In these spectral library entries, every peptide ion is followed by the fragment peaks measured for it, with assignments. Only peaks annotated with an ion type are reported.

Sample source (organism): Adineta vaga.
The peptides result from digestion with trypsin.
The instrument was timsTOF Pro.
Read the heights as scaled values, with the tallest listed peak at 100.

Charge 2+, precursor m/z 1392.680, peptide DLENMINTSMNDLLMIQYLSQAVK
445.281 19 y4
472.203 7 b4
532.314 14 y5
603.246 38 b5
645.393 46 y6
699.304 20 b6-NH3
716.326 64 b6
808.455 27 y7
830.375 29 b7
914.387 7 b8-NH3
919.501 8 y8-NH3
931.419 54 b8
936.515 100 y8
1032.572 8 y9-NH3
1049.598 30 y9
1132.452 6 b10-NH3
1149.477 6 b10
1180.635 33 y10
1214.110 8 y21 2+
1270.112 11 y22-NH3 2+
1293.717 11 y11
1361.552 8 b12-NH3
1378.561 7 b12
1384.182 28 p-NH3 2+
1604.716 6 b14
Chance of being right: 99%